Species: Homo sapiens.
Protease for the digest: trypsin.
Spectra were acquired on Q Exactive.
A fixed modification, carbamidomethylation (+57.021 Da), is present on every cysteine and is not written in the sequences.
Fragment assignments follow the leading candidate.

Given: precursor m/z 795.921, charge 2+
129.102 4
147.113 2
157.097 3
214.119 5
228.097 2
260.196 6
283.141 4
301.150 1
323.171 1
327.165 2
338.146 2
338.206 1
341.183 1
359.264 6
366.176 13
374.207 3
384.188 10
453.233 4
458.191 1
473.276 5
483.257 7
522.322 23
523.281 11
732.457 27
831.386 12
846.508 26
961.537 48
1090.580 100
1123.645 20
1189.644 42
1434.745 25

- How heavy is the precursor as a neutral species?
  1589.827 Da, where the mass equals 2 times (m/z − 1.00728).

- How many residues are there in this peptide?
  Peptide length = 14 residues.

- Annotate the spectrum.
  y(1): 147.113
y(2): 260.196
y(3): 359.264
y(4): 522.322
y(6): 732.457
y(7): 846.508
y(8): 961.537
y(9): 1090.580
y(10): 1189.644
y(13): 1434.745
b(1): 157.097
b(2): 214.119
b(3): 301.150
b(3)-H2O: 283.141
b(4)-H2O: 384.188
b(5)-H2O: 483.257
a(1): 129.102
int. PLY: 374.207
int. PLYV: 473.276

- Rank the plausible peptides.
  [Carbamyl]-IGSTVEDNPLYVLK
ID confidence: 0.85
Other contenders: anything else - 0.15

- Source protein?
  Mast cell carboxypeptidase A (CPA3, P15088), residues 145 to 158.